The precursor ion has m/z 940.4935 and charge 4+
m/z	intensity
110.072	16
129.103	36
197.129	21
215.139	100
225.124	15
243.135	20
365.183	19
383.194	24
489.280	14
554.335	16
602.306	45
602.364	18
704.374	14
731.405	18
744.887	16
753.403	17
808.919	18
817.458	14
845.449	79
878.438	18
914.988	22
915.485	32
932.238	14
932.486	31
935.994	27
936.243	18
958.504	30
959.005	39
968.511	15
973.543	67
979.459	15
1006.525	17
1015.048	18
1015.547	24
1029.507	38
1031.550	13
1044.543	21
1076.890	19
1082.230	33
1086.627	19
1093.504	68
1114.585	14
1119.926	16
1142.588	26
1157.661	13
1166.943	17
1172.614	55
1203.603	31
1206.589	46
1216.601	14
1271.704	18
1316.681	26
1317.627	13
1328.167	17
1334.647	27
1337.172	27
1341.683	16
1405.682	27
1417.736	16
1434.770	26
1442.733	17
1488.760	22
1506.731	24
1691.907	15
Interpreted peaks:
110.072 immonium H
215.139 a2
225.124 b2-H2O
243.135 b2
383.194 b4-H2O
489.280 y4
602.364 y5
731.405 y6
845.449 y7
914.988 y16^2+
915.485 y16^2+ isotope
935.994 p-H2O^4+
936.243 p-NH3^4+
958.504 y17^2+
959.005 y17^2+ isotope
968.511 y25^3+
973.543 y8
1006.525 y18-NH3^2+
1015.048 y18^2+
1015.547 y18^2+ isotope
1044.543 y27^3+
1086.627 y9
1157.661 y10
1271.704 y11
1316.681 y23^2+
1328.167 b24-H2O^2+
1337.172 b24^2+
1417.736 y12-NH3
1434.770 y12
1691.907 y15
Proposed peptide: EIGTINLDDRVFN[Deamidated]IEISHGSIYNAIKNELSNLR
Assignment confidence: 0.45
Not ruled out: EIGTINLDDRVFNIEISHGSIYNAIKNELSNLR as its M+1 isotope [0.25]; EIGTIN[Deamidated]LDDRVFNIEISHGSIYNAIKNELSNLR [0.25]
Precursor neutral mass: 3757.945 Da

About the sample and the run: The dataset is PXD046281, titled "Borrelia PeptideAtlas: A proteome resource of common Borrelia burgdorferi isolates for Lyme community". Sample species: Borreliella burgdorferi. Conditions of this sample: run type: fraction series; strain: B31-5A4; extract: total proteome, high pH reversed-phase fractionation; fraction: fraction 12.